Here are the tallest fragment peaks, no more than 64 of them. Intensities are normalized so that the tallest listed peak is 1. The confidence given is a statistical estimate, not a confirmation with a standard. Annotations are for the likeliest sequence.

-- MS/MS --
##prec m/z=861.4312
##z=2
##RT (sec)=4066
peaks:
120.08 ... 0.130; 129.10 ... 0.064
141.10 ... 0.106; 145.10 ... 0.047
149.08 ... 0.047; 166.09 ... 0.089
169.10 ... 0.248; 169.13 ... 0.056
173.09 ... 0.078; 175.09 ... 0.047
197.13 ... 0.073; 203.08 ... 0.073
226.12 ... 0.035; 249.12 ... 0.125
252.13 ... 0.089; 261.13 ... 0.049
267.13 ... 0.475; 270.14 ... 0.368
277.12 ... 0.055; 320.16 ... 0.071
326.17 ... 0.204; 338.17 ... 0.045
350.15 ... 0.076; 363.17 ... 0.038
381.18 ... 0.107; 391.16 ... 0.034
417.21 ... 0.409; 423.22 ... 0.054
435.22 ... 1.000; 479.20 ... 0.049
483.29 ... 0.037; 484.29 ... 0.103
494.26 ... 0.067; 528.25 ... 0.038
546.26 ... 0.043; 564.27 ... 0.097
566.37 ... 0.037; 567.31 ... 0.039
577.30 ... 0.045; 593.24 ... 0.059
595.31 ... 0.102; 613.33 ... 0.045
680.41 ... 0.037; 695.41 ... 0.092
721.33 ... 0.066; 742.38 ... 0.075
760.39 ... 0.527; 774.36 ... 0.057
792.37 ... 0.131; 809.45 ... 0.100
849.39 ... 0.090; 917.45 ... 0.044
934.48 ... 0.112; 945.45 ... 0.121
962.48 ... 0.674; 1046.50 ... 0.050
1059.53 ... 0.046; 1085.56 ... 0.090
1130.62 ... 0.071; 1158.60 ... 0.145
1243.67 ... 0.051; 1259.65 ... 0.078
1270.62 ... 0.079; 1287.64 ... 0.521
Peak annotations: y1+ +F (166.09), y2+ +T (267.13), y3+ +A (338.17), y4+ +P (435.22), y5+ +E (564.27), y7+ +PV (760.39), y12+ (1243.67), b2+ +MA (203.08), b3+ +F (350.15), b4+ +E (479.20), b5+ +N (593.24), b6+ +K (721.33), b7+ +A (792.37), b8+ +G (849.39), b9+ +L (962.48), b10+ +P (1059.53), b11+ +V (1158.60), b12+ +E (1287.64), y2-H2O+ (249.12), y3-H2O+ (320.16), y4-H2O+ (417.21), y5-H2O+ (546.26), y7-H2O+ (742.38), y12-H2O++ (613.33), b7-H2O+ (774.36), b9-NH3+ (945.45), b12-NH3+ (1270.62), a2+ (175.09), a9+ (934.48), a12+ (1259.65), int PA-CO (141.10), int AT-CO (145.10), int PA (169.10), int PV-CO (169.13), int AT (173.09), int PV (197.13), int PAT-H2O (252.13), int PAT (270.14), int FE (277.12), int PVE (326.17), int FEN (391.16), int PVEP (423.22), int PVEPA (494.26), int PVEPAT (595.31), Imm-F (120.08)
Sequence: MAFENKAGLPVEPATF (prob. 0.99)
Elemental formula: C79H120N18O23S
Backbone bonds with an ion: 14 of 15
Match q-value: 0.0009
Protein match: Guanine nucleotide-binding protein subunit alpha-12 (GNA12, Q03113)
Protein positions: 132-147
Taxon: Homo sapiens

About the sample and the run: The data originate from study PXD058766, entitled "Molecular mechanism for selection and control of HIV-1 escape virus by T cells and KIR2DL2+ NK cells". Species listed for the study: Homo sapiens and Human immunodeficiency virus 1. Digestion enzyme: none used. Note that the instrument was Q Exactive HF.